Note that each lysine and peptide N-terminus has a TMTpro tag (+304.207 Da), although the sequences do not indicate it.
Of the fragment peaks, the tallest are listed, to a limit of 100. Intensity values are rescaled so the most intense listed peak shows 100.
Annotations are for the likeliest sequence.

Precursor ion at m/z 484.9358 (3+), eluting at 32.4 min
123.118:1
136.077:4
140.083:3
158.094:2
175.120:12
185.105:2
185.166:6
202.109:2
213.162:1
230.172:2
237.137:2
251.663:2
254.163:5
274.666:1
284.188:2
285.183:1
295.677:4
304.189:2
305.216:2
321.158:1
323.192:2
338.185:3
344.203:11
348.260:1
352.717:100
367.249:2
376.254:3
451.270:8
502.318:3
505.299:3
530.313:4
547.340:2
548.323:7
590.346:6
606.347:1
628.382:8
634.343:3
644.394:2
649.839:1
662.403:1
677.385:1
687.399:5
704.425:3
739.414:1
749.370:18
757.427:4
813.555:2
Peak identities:
352.717	y5++
749.370	b4
175.120	y1
344.203	y5-NH3++
451.270	y3
590.346	y4-NH3
254.163	internal PR
687.399	y5-NH3
530.313	internal PRLY
136.077	immonium Y
295.677	y4-NH3++
376.254	b1
634.343	b3
505.299	b2
704.425	y5
338.185	y2
158.094	y1-NH3
305.216	whole tag
367.249	internal PRL
304.189	y4++
321.158	y2-NH3
348.260	a1
606.347	a3
Shortlist:
  AEEDPRLYR (confidence 99%)
Theoretical neutral mass: 1451.7693 Da | Matched intensity: 77% | Bond coverage: 8 of 8 | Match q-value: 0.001 | Observed mass: 1451.786 Da

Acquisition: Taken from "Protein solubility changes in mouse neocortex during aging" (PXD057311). The sample analysed here came from Mus musculus. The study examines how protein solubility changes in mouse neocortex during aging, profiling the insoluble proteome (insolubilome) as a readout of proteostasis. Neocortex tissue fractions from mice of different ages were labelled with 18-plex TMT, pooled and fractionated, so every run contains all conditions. Neocortex tissue fractions run on short gels, in-gel trypsin digestion, TMT 18-plex labelling, pooling, basic pH reverse phase fractionation, nano C18 LC-MS/MS (90 min gradient) in data-dependent HCD mode on an Orbitrap. Recorded for this sample: run type: fraction series; material: neocortex; fraction: basic pH fraction 30. Proteolytic enzyme: trypsin. Acquisition details: instrument Orbitrap Exploris 480, fragmentation HCD.